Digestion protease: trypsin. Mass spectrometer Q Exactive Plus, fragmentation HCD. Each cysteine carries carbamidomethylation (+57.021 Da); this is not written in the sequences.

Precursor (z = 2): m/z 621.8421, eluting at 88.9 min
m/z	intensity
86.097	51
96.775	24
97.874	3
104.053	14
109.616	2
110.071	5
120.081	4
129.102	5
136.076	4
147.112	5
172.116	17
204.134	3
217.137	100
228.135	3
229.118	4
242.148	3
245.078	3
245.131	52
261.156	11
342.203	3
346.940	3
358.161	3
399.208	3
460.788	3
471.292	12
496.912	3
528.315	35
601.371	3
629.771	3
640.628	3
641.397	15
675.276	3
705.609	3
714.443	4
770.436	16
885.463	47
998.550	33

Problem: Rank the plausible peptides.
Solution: MLIDEIGPLGGK, probability 99%

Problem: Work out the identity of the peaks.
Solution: a(2) (217.137), b(2) (245.131), Imm-L/I (86.097), y(9) (885.463), y(6) (528.315), y(10) (998.550), y(8) (770.436), y(7) (641.397), Imm-M (104.053), y(5) (471.292), y(3) (261.156), y(1)-H2O (129.102), y(1) (147.112), internal ID (229.118), internal IDE (358.161), internal DE (245.078), internal LID (342.203), internal LGG (228.135), y(2) (204.134)

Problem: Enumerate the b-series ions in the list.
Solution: b2.

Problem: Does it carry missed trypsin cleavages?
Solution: None were missed.

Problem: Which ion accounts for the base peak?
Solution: The peak at m/z 217.137 belongs to a(2), i.e. the first 2 residues (ML), charge 1+, minus CO.